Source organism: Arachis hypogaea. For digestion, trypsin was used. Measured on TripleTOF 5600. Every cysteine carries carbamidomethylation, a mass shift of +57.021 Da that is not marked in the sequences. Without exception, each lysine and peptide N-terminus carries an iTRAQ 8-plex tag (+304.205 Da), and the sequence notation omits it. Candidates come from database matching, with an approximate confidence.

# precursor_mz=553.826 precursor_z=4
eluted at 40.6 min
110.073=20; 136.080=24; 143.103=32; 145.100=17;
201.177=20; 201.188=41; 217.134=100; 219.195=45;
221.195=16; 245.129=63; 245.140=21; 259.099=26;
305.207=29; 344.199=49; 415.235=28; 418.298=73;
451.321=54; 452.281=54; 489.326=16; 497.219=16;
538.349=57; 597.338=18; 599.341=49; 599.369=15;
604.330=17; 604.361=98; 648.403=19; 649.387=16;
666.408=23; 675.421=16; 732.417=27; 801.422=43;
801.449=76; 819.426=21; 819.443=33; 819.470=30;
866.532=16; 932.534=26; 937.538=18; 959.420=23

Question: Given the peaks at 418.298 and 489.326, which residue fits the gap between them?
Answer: The gap amounts to 71.028; the matching residue is alanine (A) at residue mass 71.037.

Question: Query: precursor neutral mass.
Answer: Evaluating 4 × (m/z − 1.00728) gives 2211.275 Da.

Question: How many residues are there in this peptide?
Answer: The peptide has 16 residues.

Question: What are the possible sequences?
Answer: LADAGSIPFVASIQSK (secure)

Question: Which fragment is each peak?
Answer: 344.199 int PFV | 415.235 int PFVA | 418.298 b1 | 451.321 y1 | 489.326 b2 | 538.349 y2 | 604.361 b3 | 648.403 y3-H2O | 649.387 y3-NH3 | 666.408 y3 | 732.417 b5 | 801.449 b6-H2O | 819.443 b6 | 866.532 y5 | 932.534 b7